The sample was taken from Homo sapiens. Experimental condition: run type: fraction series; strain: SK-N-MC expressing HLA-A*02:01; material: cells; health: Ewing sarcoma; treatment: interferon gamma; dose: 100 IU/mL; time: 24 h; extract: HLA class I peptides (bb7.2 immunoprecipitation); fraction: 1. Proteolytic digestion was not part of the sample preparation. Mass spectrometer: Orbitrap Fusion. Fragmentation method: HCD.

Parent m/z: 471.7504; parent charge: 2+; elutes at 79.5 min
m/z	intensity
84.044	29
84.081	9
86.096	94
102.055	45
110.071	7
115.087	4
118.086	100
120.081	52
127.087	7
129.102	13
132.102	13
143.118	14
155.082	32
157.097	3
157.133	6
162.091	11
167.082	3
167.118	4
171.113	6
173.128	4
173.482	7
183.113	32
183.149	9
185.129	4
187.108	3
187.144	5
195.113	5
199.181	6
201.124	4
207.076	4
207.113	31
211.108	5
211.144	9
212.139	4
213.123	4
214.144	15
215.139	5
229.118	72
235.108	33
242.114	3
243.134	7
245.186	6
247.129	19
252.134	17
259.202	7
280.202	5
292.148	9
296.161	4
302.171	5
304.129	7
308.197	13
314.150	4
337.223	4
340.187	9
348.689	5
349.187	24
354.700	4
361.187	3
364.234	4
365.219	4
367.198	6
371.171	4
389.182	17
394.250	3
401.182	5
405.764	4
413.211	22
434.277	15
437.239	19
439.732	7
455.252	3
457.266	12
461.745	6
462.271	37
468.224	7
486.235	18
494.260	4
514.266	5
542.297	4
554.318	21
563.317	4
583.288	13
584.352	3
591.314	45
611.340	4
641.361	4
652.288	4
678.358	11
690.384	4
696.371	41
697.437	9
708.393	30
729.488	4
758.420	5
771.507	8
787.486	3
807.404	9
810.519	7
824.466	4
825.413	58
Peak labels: 118.086 y1 +V | 247.129 y2 +E | 457.266 y4 +PL | 554.318 y5 +P | 611.340 y6 +G | 708.393 y7 +P | 235.108 b2 +FS | 389.182 b4 +PG | 486.235 b5 +P | 583.288 b6 +P | 696.371 b7 +L | 825.413 b8 +E | 229.118 y2-H2O | 690.384 y7-H2O | 314.150 b3-H2O | 371.171 b4-H2O | 468.224 b5-H2O | 678.358 b7-H2O | 807.404 b8-H2O | 207.113 a2 | 361.187 a4 | 127.087 PG-CO internal | 155.082 PG internal | 167.118 PP-CO internal | 183.149 PL-CO internal | 195.113 PP internal | 211.144 PL internal | 215.139 LE-CO internal | 242.114 SPG internal | 243.134 LE internal | 252.134 PGP internal | 308.197 PPL internal | 340.187 PLE internal | 349.187 PGPP internal | 365.219 GPPL internal | 437.239 PPLE internal | 462.271 PGPPL internal | 591.314 PGPPLE internal | 84.044 imm E-H2O | 86.096 imm L/I | 102.055 imm E | 120.081 imm F
Putative IDs:
1) FSPGPPLEV (99%)
Modified residues: none; Molecular formula: C45H67N9O13; Error: +0.4 ppm; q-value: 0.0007; Measured neutral mass: 941.486 Da; Stretches of unproven order: F1-S2